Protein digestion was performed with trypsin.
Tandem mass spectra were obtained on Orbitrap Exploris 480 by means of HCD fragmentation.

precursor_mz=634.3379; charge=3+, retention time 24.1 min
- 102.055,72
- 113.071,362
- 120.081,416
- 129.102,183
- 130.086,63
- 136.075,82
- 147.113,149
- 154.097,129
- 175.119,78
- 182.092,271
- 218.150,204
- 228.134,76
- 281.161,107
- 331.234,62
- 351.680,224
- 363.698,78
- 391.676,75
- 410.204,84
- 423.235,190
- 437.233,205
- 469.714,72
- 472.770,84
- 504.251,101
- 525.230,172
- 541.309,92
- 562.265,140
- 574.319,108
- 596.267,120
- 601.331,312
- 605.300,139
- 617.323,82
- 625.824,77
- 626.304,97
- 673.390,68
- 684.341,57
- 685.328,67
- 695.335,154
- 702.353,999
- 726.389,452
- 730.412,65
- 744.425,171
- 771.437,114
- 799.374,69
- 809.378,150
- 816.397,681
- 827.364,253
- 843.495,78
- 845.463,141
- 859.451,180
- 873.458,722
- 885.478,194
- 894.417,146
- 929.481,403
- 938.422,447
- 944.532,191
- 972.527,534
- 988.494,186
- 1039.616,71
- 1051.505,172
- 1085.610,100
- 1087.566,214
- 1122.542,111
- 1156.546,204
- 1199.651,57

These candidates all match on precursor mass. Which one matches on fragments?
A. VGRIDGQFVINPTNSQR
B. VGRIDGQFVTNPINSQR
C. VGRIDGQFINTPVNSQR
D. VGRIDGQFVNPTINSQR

A fits best.

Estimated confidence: almost certain
Interpreted peaks: y6 (702.353) | b8 (873.458) | y7 (816.397) | b9 (972.527) | b7 (726.389) | imm(F) (120.081) | y8 (929.481) | y6^2+ (351.680) | b8^2+ (437.233) | a9 (944.532) | a2 (129.102) | a8 (845.463) | y5 (605.300) | y4 (504.251) | b10 (1085.610) | b5 (541.309) | b7^2+ (363.698) | y1 (175.119) | int. IN (228.134) | y7-17 (799.374) | y6-17 (685.328) | b11 (1199.651) | y6-18 (684.341)